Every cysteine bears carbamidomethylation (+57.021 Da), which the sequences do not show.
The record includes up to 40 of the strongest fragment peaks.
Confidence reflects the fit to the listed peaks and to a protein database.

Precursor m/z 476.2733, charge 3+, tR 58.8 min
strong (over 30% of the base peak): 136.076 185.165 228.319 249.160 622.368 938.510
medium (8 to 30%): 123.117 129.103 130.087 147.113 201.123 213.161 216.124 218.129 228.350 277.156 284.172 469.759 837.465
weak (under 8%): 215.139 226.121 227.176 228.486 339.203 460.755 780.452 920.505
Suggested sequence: YILVTGGTPQLHK (0.99)
Mods: none; Elemental formula: C66H107N17O18; Calculated monoisotopic mass: 1425.7980 Da; Precursor mass error: +0.0 ppm; Cleavages seen: 6 of 12; Source protein: Roadblock/LC7 domain (NCTC10529_00272, A0AAX2J0M4); Measured neutral mass: 1425.798 Da; Order not fixed by the main ion series: Y1-I2, L3-V4, G6-T8, P9-L11
Annotated peaks:
129.103: y1-H2O
130.087: y1-NH3
136.076: imm Y
147.113: y1
185.165: internal-LV-CO
201.123: internal-VT
213.161: internal-LV
226.121: internal-PQ
227.176: internal-IL
249.160: a2
277.156: b2
284.172: y2
339.203: internal-PQL
460.755: y9-H2O 2+
469.759: y9 2+
622.368: y5
837.465: y8
920.505: y9-H2O
938.510: y9

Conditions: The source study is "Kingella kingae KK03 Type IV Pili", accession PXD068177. The sample is from Kingella kingae PYKK081. Recorded for this sample: strain: KK03; genotype: wild type; material: purified type IV pili; medium: chocolate agar. Cleaved with trypsin. The experiment used Orbitrap Exploris 480 as its mass spectrometer.